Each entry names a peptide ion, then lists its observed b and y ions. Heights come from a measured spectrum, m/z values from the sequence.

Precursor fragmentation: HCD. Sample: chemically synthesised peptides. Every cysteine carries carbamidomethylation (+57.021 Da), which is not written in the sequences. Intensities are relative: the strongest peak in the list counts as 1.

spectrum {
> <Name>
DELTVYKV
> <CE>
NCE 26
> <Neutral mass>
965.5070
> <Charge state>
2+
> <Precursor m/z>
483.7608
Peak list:
118.09 ... 0.08 y1
245.08 ... 1.00 b2
246.18 ... 0.23 y2
305.18 ... 0.02 y5^2+
358.16 ... 0.13 b3
361.73 ... 0.05 y6^2+
409.24 ... 0.31 y3
459.21 ... 0.10 b4
508.31 ... 0.22 y4
558.28 ... 0.02 b5
609.36 ... 0.72 y5
721.34 ... 0.02 b6
722.44 ... 0.61 y6
}

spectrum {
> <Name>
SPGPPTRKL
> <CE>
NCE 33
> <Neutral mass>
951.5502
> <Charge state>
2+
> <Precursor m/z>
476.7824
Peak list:
132.10 ... 0.01 y1
185.09 ... 0.27 b2
242.11 ... 0.14 b3
260.20 ... 0.02 y2
307.70 ... 0.06 y5^2+
339.17 ... 0.03 b4
356.23 ... 0.77 y6^2+
384.74 ... 0.39 y7^2+
411.24 ... 0.03 b8^2+
416.30 ... 0.02 y3
433.27 ... 0.62 y8^2+
517.35 ... 0.06 y4
614.40 ... 0.90 y5
711.45 ... 0.51 y6
768.47 ... 1.00 y7
865.53 ... 0.03 y8
}

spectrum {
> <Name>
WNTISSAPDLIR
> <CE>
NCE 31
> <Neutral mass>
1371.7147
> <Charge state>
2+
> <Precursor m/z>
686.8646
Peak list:
175.12 ... 0.05 y1
288.20 ... 0.02 y2
301.13 ... 0.27 b2
401.29 ... 0.10 y3
402.18 ... 0.22 b3
516.31 ... 0.01 y4
613.37 ... 0.30 y5
684.40 ... 0.16 y6
771.44 ... 0.33 y7
858.47 ... 1.00 y8
971.55 ... 0.30 y9
1072.60 ... 0.40 y10
1186.64 ... 0.11 y11
}

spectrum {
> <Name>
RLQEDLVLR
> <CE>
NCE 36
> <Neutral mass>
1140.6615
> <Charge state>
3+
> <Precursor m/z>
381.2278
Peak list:
175.12 ... 1.00 y1
270.19 ... 0.44 b2
288.20 ... 0.60 y2
387.27 ... 0.66 y3
398.25 ... 0.32 b3
500.36 ... 0.28 y4
527.29 ... 0.18 b4
615.38 ... 0.04 y5
642.32 ... 0.61 b5
}

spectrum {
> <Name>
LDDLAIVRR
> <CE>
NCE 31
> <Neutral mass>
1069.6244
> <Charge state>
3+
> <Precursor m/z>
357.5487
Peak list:
175.12 ... 0.34 y1
229.12 ... 0.11 b2
272.19 ... 0.03 y4^2+
307.71 ... 0.11 y5^2+
331.22 ... 0.02 y2
344.15 ... 0.10 b3
364.25 ... 0.77 y6^2+
421.76 ... 0.62 y7^2+
430.29 ... 0.07 y3
448.76 ... 0.02 b8^2+
479.28 ... 1.00 y8^2+
528.27 ... 0.01 b5
543.37 ... 0.06 y4
614.41 ... 0.08 y5
}

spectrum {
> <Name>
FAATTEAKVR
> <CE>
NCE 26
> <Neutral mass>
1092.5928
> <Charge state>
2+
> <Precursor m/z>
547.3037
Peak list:
175.12 ... 0.08 y1
219.11 ... 0.63 b2
274.19 ... 0.06 y2
290.15 ... 0.24 b3
352.21 ... 0.04 y6^2+
391.20 ... 0.09 b4
402.28 ... 0.05 y3
402.73 ... 0.21 y7^2+
438.25 ... 1.00 y8^2+
473.32 ... 0.15 y4
473.77 ... 0.46 y9^2+
492.25 ... 0.02 b5
602.36 ... 0.15 y5
621.29 ... 0.01 b6
703.41 ... 0.26 y6
804.46 ... 0.25 y7
875.49 ... 0.35 y8
919.49 ... 0.02 b9
946.53 ... 0.05 y9
}

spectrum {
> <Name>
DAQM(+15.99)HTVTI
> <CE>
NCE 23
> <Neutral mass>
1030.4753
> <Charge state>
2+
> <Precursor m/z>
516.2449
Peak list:
132.10 ... 0.26 y1
187.07 ... 0.08 b2
233.15 ... 1.00 y2
315.13 ... 0.03 b3
332.22 ... 0.02 y3
350.64 ... 0.01 b6^2+
400.17 ... 0.08 b7^2+
423.21 ... 0.11 y7^2+
450.70 ... 0.53 b8^2+
458.73 ... 0.02 y8^2+
462.17 ... 0.02 b4
570.32 ... 0.03 y5
599.22 ... 0.03 b5
700.27 ... 0.09 b6
717.36 ... 0.07 y6
799.34 ... 0.78 b7
845.42 ... 0.06 y7
900.39 ... 0.34 b8
}